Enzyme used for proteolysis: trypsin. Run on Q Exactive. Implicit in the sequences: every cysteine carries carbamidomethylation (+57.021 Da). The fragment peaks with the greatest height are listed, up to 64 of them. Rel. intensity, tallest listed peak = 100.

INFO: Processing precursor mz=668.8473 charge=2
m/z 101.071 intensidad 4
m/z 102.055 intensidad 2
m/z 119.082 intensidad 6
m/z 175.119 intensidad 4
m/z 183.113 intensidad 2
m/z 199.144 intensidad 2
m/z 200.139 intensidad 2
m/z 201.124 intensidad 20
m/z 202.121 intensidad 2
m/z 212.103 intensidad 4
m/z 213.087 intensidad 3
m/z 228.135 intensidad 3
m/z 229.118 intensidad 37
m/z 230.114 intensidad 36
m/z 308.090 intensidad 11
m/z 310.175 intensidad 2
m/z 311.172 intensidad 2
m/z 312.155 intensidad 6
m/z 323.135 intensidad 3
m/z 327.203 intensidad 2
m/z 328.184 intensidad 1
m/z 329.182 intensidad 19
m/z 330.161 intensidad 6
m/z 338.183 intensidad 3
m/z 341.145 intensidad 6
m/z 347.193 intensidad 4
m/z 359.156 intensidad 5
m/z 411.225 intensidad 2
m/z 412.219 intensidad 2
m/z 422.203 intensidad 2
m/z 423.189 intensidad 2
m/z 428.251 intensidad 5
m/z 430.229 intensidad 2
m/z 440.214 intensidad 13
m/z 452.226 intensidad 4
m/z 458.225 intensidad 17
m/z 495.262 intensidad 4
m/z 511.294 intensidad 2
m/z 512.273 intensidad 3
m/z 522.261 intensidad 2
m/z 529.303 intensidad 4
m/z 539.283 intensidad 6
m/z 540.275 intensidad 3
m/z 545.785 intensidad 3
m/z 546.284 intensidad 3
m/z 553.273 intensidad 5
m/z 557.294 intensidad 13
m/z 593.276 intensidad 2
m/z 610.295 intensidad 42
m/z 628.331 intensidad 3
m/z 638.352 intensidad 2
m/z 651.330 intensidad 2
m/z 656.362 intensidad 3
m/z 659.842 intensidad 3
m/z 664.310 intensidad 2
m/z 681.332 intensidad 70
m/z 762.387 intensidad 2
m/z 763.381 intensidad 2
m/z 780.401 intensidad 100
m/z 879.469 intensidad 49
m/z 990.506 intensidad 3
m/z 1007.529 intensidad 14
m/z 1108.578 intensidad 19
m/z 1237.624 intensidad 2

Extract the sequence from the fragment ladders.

The precursor, m/z 668.8473 with charge state 2+, has neutral mass 1335.680 Da.

y ions, from the C-terminus, starting at water plus a proton (19.018):
y1 175.119: +156.101 = R
y2 338.183: +163.064 = Y
y3 452.226: +114.043 = N
y4 553.273: +101.047 = T
y5 610.295: +57.022 = G
y6 681.332: +71.037 = A
y7 780.401: +99.069 = V
y8 879.469: +99.068 = V
y9 1007.529: +128.060 = Q
y10 1108.578: +101.049 = T
y11 1237.624: +129.046 = E
From the last y ion to the whole peptide (MH+): 99.06 = V

The b-ion series, read from the N-terminus, with a start of 1.007 (one proton):
b2 229.118: +228.111 = a gap that may be D + L/I, or E + V, or M + P (this step gives no order)
b4 458.225: +229.107 = a gap that may be Q + T (this step gives no order)
b5 557.294: +99.069 = V
b6 656.362: +99.068 = V

Peptide: VETQVVAGTNYR | calculated mass: 1335.678 Da.

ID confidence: high, 99%
Peak labels:
* 175.12 = y1 +R
* 338.18 = y2 +Y
* 452.23 = y3 +N
* 553.27 = y4 +T
* 610.30 = y5 +G
* 681.33 = y6 +A
* 780.40 = y7 +V
* 879.47 = y8 +V
* 1007.53 = y9 +Q
* 1108.58 = y10 +T
* 1237.62 = y11 +E
* 229.12 = b2 +VE
* 458.23 = b4 +TQ
* 557.29 = b5 +V
* 656.36 = b6 +V
* 664.31 = y6-NH3
* 762.39 = y7-H2O
* 763.38 = y7-NH3
* 990.51 = y9-NH3
* 495.26 = y9-H2O^2
* 545.79 = y10-H2O^2
* 546.28 = y10-NH3^2
* 312.16 = b3-H2O
* 440.21 = b4-H2O
* 539.28 = b5-H2O
* 638.35 = b6-H2O
* 201.12 = a2
* 430.23 = a4
* 529.30 = a5
* 659.84 = precursor-H2O^2
* 199.14 = internal-VV
* 200.14 = internal-QV-CO
* 202.12 = internal-TQ-CO
* 212.10 = internal-TQ-H2O
* 228.14 = internal-QV
* 230.11 = internal-TQ
* 311.17 = internal-TQV-H2O
* 327.20 = internal-QVV
* 329.18 = internal-TQV
* 341.15 = internal-ETQ-H2O
* 359.16 = internal-ETQ
* 428.25 = internal-TQVV
* 101.07 = imm(Q)
* 102.06 = imm(E)